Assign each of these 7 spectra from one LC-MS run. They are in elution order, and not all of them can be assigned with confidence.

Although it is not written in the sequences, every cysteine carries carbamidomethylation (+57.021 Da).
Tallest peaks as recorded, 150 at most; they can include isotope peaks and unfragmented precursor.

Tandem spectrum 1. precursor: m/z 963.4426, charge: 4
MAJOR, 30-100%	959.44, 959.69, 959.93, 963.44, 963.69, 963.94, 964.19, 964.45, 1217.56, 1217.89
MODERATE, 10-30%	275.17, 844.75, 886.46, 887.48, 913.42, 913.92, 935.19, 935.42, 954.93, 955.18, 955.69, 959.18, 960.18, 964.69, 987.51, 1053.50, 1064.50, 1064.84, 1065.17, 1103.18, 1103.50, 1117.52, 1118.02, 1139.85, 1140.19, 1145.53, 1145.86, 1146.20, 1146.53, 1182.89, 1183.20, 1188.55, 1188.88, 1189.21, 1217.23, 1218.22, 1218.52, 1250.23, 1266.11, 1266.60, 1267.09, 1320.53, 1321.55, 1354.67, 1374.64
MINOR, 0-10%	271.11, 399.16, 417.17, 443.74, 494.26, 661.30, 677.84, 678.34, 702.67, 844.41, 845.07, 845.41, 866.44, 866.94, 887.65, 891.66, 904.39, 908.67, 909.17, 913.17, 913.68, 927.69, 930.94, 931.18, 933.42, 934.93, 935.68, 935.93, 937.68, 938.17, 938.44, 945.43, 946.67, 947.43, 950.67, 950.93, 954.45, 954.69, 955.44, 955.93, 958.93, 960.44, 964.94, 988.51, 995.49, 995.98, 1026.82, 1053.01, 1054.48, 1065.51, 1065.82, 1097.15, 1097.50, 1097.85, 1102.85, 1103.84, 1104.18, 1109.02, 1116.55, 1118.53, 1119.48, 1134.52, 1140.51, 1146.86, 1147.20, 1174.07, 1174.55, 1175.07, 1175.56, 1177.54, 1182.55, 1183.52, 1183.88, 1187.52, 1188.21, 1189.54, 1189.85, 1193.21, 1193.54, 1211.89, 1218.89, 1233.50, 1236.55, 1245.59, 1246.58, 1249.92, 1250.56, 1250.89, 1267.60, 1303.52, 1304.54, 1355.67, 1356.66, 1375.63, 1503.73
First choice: NSSQQDNSSRESPSLEDEETKKEEETPKQEEQK
P(correct): 0.99
Calculated mass: 3849.7260 Da
Bond coverage: 20 of 32
Protein match: Remodeling and spacing factor 1 (RSF1, Q96T23)
Protein's organism: Homo sapiens
Marked peaks:
b(3)-H2O 271.11
y(2) 275.17
b(4)-H2O 399.16
b(4) 417.17
y(7)++ 443.74
y(8)++ 494.26
y(21)+++ 844.41
y(14)++ 866.44
y(14)++ isotope 866.94
y(7) 886.46
y(31)++++ 913.17
y(31)++++ isotope 913.42
y(31)++++ 2nd isotope 913.68
y(32)++++ 934.93
parent-H2O++++ 958.93
parent-NH3++++ 959.18
parent-NH3++++ isotope 959.44
parent-NH3++++ 2nd isotope 959.69
parent-NH3++++ 3rd isotope 959.93
parent++++ 963.44
parent++++ isotope 963.69
parent++++ 2nd isotope 963.94
parent++++ 3rd isotope 964.19
y(8) 987.51
y(8) isotope 988.51
y(16)++ 995.49
y(16)++ isotope 995.98
y(17)++ 1053.01
y(17)++ isotope 1053.50
y(27)+++ 1064.50
y(27)+++ isotope 1064.84
y(27)+++ 2nd isotope 1065.17
y(27)+++ 3rd isotope 1065.51
y(28)+++ 1102.85
y(28)+++ isotope 1103.18
y(18)-NH3++ 1109.02
y(9) 1116.55
y(18)++ 1117.52
y(18)++ isotope 1118.02
y(18)++ 2nd isotope 1118.53
y(29)+++ 1145.53
y(29)+++ isotope 1145.86
y(29)+++ 2nd isotope 1146.20
y(29)+++ 3rd isotope 1146.53
y(19)++ 1174.07
y(30)+++ 1188.21
y(30)+++ isotope 1188.55
y(30)+++ 2nd isotope 1188.88
y(30)+++ 3rd isotope 1189.21
y(31)+++ 1217.23
y(20)++ 1217.56
b(11) 1233.50
y(10) 1245.59
y(10) isotope 1246.58
y(21)++ 1266.11
b(12)-NH3 1303.52
b(12)-NH3 isotope 1304.54
b(12) 1320.53
y(11) 1374.64

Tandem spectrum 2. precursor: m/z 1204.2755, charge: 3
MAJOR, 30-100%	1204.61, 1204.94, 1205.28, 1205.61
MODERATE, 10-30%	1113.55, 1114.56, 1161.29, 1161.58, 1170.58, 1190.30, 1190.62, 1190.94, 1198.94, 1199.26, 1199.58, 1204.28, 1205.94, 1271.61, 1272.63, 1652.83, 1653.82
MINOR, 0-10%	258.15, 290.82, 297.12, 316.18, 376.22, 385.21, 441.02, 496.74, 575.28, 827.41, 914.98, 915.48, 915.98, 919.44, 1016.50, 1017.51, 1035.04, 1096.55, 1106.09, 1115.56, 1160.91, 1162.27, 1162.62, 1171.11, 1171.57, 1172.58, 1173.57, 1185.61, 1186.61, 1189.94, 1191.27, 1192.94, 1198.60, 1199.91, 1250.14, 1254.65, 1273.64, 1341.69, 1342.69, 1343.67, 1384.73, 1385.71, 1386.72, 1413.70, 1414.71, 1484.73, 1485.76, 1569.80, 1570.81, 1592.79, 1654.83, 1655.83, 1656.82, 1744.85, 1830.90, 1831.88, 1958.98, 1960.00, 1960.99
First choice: (+43.01)-SPSLSQSQASRVLGQSSSKPAAAATGPPPGNTSSTQK
P(correct): 0.90
Calculated mass: 3609.7983 Da
Bond coverage: 13 of 36
Protein match: Activity-dependent neuroprotector homeobox protein (ADNP, Q9H2P0)
Protein's organism: Homo sapiens
Marked peaks:
y(2)-NH3 258.15
b(3)-H2O 297.12
y(3) 376.22
internal PSLS 385.21
y(9) 919.44
y(10) 1016.50
y(10) isotope 1017.51
y(11) 1113.55
y(11) isotope 1114.56
y(11) 2nd isotope 1115.56
b(24)-H2O++ 1161.58
y(12) 1170.58
parent-NH3+++ 1198.60
parent-NH3+++ isotope 1198.94
parent+++ 1204.28
parent+++ isotope 1204.61
parent+++ 2nd isotope 1204.94
parent+++ 3rd isotope 1205.28
b(12) 1271.61
b(12) isotope 1272.63
y(28)++ 1341.69
b(13) 1384.73
y(15) 1413.70
b(30)-H2O++ 1414.71
y(16) 1484.73
b(15) 1569.80
b(15) isotope 1570.81
y(18) 1652.83
b(18) 1830.90
b(19) 1958.98
b(19) isotope 1960.00
b(19) 2nd isotope 1960.99

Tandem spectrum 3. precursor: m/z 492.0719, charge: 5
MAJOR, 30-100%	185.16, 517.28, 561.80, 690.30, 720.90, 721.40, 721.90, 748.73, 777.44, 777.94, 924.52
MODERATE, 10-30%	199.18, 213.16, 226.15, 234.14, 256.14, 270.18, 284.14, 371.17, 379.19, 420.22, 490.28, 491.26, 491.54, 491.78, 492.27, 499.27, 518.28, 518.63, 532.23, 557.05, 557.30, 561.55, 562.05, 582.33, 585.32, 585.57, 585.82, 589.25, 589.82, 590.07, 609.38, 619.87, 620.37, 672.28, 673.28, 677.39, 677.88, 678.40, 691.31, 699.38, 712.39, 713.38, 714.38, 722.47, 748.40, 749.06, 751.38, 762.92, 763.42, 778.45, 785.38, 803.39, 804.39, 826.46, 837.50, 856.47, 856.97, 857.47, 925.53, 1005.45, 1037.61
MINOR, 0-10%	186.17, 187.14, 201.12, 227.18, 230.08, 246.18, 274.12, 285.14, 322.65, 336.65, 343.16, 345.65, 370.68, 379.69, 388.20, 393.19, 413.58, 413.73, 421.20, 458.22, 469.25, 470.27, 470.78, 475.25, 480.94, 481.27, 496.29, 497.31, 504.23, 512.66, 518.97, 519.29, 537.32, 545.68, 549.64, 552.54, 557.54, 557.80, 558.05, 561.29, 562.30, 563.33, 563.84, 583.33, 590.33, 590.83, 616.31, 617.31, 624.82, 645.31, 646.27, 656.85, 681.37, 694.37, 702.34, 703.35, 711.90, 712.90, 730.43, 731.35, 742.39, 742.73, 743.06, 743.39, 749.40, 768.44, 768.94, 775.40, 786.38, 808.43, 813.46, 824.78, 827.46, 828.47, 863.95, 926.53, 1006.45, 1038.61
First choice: VLCRSQGTLSDLLRNPKPWSK with an M+1 precursor
P(correct): 0.90
Calculated mass: 2454.3165 Da
Bond coverage: 10 of 20
Marked peaks:
a(2) 185.16
a(2) isotope 186.17
b(2) 213.16
y(2) 234.14
b(4)-H2O++ 256.14
internal PWS 371.17
y(10)+++ 413.58
y(3) 420.22
y(12)+++ 480.94
y(12)+++ isotope 481.27
y(4)-H2O 499.27
y(4) 517.28
y(4) isotope 518.28
y(13)+++ 518.63
y(13)+++ isotope 518.97
internal CRSQ 532.23
y(9)++ 563.33
y(9)++ isotope 563.84
y(10)++ 619.87
y(10)++ isotope 620.37
y(11)++ 677.39
y(11)++ isotope 677.88
y(12)-H2O++ 711.90
y(12)-NH3++ 712.39
y(12)-NH3++ isotope 712.90
b(13)-H2O++ 713.38
y(12)++ 720.90
y(12)++ isotope 721.40
y(12)++ 2nd isotope 721.90
y(19)+++ 748.40
y(19)+++ isotope 748.73
y(19)+++ 2nd isotope 749.06
y(19)+++ 3rd isotope 749.40
y(13)-H2O++ 768.44
y(13)++ 777.44
y(13)++ isotope 777.94
y(13)++ 2nd isotope 778.45
y(7) 856.47
y(7) isotope 857.47

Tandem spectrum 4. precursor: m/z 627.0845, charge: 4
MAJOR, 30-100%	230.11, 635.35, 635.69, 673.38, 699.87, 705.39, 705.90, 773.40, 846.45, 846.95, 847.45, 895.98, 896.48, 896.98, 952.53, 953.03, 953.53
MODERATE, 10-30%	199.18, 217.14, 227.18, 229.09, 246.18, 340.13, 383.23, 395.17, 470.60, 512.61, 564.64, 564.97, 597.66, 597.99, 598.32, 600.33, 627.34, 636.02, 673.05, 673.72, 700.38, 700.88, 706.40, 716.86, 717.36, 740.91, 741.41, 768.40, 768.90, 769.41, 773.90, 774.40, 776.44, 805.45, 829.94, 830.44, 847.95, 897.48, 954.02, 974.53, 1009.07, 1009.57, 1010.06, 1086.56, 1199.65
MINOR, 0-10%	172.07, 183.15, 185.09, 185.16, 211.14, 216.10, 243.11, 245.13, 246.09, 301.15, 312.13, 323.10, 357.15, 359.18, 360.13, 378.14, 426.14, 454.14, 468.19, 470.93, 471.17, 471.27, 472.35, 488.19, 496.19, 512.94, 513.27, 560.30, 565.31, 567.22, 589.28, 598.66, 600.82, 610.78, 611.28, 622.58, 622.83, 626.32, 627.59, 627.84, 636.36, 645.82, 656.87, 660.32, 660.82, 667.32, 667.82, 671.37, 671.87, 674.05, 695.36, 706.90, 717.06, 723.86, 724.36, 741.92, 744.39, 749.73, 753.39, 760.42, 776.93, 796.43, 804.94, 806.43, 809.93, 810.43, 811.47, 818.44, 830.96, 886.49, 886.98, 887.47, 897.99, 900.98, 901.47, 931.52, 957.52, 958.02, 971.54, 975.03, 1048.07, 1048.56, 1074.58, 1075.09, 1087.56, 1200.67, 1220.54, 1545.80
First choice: AGNNMLLVGVHGPRTPCEEILVK with an M+1 precursor
P(correct): 0.90
Calculated mass: 2503.3039 Da
Bond coverage: 12 of 22
Protein match: Filamin-A (FLNA, P21333)
Protein's organism: Homo sapiens
Marked peaks:
b(3) 243.11
y(2) 246.18
b(4)-NH3 340.13
b(4) 357.15
internal NML 359.18
internal NNM 360.13
b(5)-NH3 471.17
y(4) 472.35
b(5) 488.19
y(13)+++ 512.61
y(13)+++ isotope 512.94
y(13)+++ 2nd isotope 513.27
y(15)+++ 564.64
y(15)+++ isotope 564.97
y(15)+++ 2nd isotope 565.31
y(16)+++ 597.66
y(16)+++ isotope 597.99
y(16)+++ 2nd isotope 598.32
y(16)+++ 3rd isotope 598.66
parent-NH3++++ 622.58
y(10)++ 622.83
y(17)+++ 635.35
y(17)+++ isotope 635.69
y(17)+++ 2nd isotope 636.02
y(17)+++ 3rd isotope 636.36
y(11)++ 671.37
y(11)++ isotope 671.87
y(18)+++ 673.05
y(18)+++ isotope 673.38
y(18)+++ 2nd isotope 673.72
y(18)+++ 3rd isotope 674.05
y(12)++ 699.87
y(12)++ isotope 700.38
y(12)++ 2nd isotope 700.88
y(13)++ 768.40
y(13)++ isotope 768.90
y(13)++ 2nd isotope 769.41
y(15)++ 846.45
y(15)++ isotope 846.95
y(15)++ 2nd isotope 847.45
y(15)++ 3rd isotope 847.95
y(16)-H2O++ 886.98
y(16)-H2O++ isotope 887.47
y(16)++ 895.98
y(16)++ isotope 896.48
y(16)++ 2nd isotope 896.98
y(16)++ 3rd isotope 897.48
y(17)++ 952.53
y(17)++ isotope 953.03
y(17)++ 2nd isotope 953.53
y(18)++ 1009.07
y(18)++ isotope 1009.57
y(19)++ 1074.58

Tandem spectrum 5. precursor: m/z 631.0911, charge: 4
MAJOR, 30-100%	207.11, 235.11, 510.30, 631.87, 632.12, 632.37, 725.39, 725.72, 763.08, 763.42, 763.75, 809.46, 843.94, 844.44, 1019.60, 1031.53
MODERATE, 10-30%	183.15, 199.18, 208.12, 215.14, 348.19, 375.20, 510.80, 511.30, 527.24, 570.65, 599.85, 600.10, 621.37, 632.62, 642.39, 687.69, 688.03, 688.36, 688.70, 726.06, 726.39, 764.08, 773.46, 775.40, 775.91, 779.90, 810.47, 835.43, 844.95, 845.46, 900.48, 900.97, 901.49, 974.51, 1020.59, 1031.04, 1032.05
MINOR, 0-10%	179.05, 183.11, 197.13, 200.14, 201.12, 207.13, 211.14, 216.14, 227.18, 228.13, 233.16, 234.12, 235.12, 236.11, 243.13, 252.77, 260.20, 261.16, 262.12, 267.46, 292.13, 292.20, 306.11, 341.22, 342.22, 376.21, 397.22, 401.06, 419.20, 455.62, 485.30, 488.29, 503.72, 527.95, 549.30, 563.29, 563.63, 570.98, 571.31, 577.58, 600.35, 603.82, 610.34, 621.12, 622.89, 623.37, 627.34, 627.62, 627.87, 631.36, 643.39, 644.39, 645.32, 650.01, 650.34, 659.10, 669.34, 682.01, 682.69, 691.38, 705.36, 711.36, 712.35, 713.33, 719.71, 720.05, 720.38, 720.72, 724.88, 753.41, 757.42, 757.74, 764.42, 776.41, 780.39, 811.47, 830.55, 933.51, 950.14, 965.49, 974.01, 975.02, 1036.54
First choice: SFLINFIHTLENQREFSARAK
P(correct): 0.90
Calculated mass: 2520.3237 Da
Bond coverage: 9 of 20
Protein match: Plexin-B2 (PLXNB2, O15031)
Protein's organism: Homo sapiens
Marked peaks:
internal TL-H2O 197.13
internal LI-CO 199.18
y(2)-H2O 200.14
y(2)-NH3 201.12
a(2) 207.11
a(2) isotope 208.12
internal TL 215.14
internal TL isotope 216.14
internal LI 227.18
internal IN 228.13
internal FL-CO 233.16
internal NF-CO 234.12
b(2) 235.11
b(2) isotope 236.11
internal LE 243.13
internal FL 261.16
internal NF 262.12
internal LIN 341.22
b(3) 348.19
internal INF 375.20
internal FLIN 488.29
y(10)++ 603.82
y(17)+++ 687.69
y(17)+++ isotope 688.03
y(17)+++ 2nd isotope 688.36
y(17)+++ 3rd isotope 688.70
b(6)-NH3 705.36
y(12)++ 724.88
y(18)+++ 725.39
y(18)+++ isotope 725.72
y(18)+++ 2nd isotope 726.06
y(18)+++ 3rd isotope 726.39
y(19)+++ 763.08
y(19)+++ isotope 763.42
y(19)+++ 2nd isotope 763.75
y(19)+++ 3rd isotope 764.08
y(13)++ 775.40
y(13)++ isotope 775.91
y(13)++ 2nd isotope 776.41
y(14)-NH3++ 835.43
y(14)++ 843.94
y(14)++ isotope 844.44
y(14)++ 2nd isotope 844.95
y(15)++ 900.48
y(16)-NH3++ 965.49
y(16)++ 974.01
y(17)++ 1031.04
y(17)++ isotope 1031.53
y(17)++ 2nd isotope 1032.05

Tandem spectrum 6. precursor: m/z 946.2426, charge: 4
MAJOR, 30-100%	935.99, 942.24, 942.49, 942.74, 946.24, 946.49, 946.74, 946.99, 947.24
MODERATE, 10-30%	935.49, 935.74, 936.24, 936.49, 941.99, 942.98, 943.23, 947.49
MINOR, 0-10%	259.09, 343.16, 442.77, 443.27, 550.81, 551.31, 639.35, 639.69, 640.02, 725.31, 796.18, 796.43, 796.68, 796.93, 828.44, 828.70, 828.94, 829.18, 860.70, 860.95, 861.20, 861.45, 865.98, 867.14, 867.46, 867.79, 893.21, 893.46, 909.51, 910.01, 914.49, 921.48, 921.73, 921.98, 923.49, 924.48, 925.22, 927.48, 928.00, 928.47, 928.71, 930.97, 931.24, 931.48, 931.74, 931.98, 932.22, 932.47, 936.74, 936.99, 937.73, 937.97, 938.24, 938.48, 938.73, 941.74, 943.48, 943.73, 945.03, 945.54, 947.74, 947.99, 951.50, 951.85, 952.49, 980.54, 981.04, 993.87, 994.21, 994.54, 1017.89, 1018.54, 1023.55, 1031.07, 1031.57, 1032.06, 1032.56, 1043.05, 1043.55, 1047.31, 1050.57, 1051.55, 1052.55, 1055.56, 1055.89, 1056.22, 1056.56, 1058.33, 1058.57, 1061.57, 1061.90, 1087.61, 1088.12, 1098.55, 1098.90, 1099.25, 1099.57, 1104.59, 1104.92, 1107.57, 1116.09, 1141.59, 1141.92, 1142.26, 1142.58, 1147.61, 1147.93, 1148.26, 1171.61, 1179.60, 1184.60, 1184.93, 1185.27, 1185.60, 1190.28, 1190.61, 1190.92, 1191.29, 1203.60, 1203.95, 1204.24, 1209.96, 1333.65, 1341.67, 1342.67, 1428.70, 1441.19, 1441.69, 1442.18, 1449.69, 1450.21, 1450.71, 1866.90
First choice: (+43.01)-GLEEENAQLRGALQQGEAFQRALESELQQLRAR
P(correct): 0.60
Marked peaks:
b(3) 343.16
y(7)++ 442.77
y(7)++ isotope 443.27
y(9)++ 550.81
y(9)++ isotope 551.31
y(16)+++ 639.35
y(16)+++ isotope 639.69
y(16)+++ 2nd isotope 640.02
y(30)++++ 860.70
y(30)++++ isotope 860.95
y(30)++++ 2nd isotope 861.20
y(30)++++ 3rd isotope 861.45
y(23)+++ 867.14
y(23)+++ isotope 867.46
y(23)+++ 2nd isotope 867.79
y(15)-NH3++ 914.49
parent-H2O++++ 941.74
parent-NH3++++ 941.99
parent-NH3++++ isotope 942.24
parent-NH3++++ 2nd isotope 942.49
parent-NH3++++ 3rd isotope 942.74
parent++++ 946.24
parent++++ isotope 946.49
parent++++ 2nd isotope 946.74
parent++++ 3rd isotope 946.99
y(18)-NH3++ 1043.05
y(18)-NH3++ isotope 1043.55
y(18)++ 1051.55
y(20)++ 1179.60
y(31)+++ 1190.28
y(31)+++ isotope 1190.61
b(24)++ 1341.67
b(26)-NH3++ 1441.19
b(26)-NH3++ isotope 1441.69
b(26)-NH3++ 2nd isotope 1442.18
b(26)++ 1449.69
b(17) 1866.90

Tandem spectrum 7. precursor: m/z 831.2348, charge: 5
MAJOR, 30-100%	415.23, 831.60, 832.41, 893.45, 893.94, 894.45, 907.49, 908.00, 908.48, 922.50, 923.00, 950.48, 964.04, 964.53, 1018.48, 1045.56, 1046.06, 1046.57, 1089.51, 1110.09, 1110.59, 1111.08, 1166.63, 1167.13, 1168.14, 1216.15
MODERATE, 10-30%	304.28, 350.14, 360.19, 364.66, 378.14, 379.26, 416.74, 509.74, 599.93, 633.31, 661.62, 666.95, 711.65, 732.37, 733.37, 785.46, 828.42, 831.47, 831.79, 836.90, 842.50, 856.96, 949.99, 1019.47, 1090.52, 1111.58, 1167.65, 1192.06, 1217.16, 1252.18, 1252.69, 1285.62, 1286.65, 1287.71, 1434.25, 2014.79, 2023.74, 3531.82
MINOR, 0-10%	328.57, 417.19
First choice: (+43.01)-GNYAERVGAGAPVYMAAVLEYLTAEILELAGNAARDNKK
P(correct): 0.90
Calculated mass: 4151.1110 Da
Bond coverage: 12 of 38
Marked peaks:
a(3) 350.14
internal PVY 360.19
b(3) 378.14
b(7)++ 417.19
b(10)++ 509.74
y(16)++ 856.96
y(17)++ 907.49
y(17)++ isotope 908.00
y(18)++ 964.04
y(18)++ isotope 964.53
b(10) 1018.48
y(19)++ 1045.56
y(19)++ isotope 1046.06
y(19)++ 2nd isotope 1046.57
b(11) 1089.51
b(11) isotope 1090.52
y(20)++ 1110.09
y(20)++ isotope 1110.59
y(21)++ 1166.63
y(21)++ isotope 1167.13
y(22)++ 1216.15
b(13) 1285.62
y(26)++ 1434.25

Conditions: Species of origin: Homo sapiens. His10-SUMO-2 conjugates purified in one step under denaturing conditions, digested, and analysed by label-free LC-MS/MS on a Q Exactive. Sample conditions: strain: U2OS; treatment: hydroxyurea; time: 24 h; extract: His10-SUMO-2 conjugate purification (denaturing). The proteins underwent trypsin digestion. Fragmented by HCD.